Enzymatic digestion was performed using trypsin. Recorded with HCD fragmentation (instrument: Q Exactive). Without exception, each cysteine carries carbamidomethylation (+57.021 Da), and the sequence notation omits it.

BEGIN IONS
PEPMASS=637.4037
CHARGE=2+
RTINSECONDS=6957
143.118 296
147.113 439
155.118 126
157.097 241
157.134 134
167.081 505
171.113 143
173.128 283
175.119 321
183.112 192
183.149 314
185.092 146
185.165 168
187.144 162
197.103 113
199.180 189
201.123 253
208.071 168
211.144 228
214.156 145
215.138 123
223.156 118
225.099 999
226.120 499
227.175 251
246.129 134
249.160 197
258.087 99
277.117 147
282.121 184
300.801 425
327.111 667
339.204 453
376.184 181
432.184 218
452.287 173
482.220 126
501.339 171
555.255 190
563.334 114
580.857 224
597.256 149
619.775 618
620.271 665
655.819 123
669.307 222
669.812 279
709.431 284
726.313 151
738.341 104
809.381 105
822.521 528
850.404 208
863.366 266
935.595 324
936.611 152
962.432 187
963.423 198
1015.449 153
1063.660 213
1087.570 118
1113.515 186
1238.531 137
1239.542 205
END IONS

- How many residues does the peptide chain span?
  It contains 12 residues.

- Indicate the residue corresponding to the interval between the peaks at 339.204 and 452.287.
  Observed difference: 113.083. Matching residue: leucine or isoleucine (L/I). Residue mass: 113.084.

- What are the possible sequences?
  LPQILAHLGALK
Assignment confidence: 99%
Competing matches: none close

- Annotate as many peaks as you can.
  147.113: y1+; 501.339: y5+; 709.431: y7+; 822.521: y8+; 935.595: y9+; 1063.660: y10+; 580.857: y11++; 211.144: b2+; 339.204: b3+; 452.287: b4+; 183.149: a2+

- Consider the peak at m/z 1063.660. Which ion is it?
  m/z 1063.660 = y10+; the last 10 residues (QILAHLGALK), charge 1+.

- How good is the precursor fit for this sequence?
  The error is +0.8 ppm relative to the theoretical m/z of 637.4032.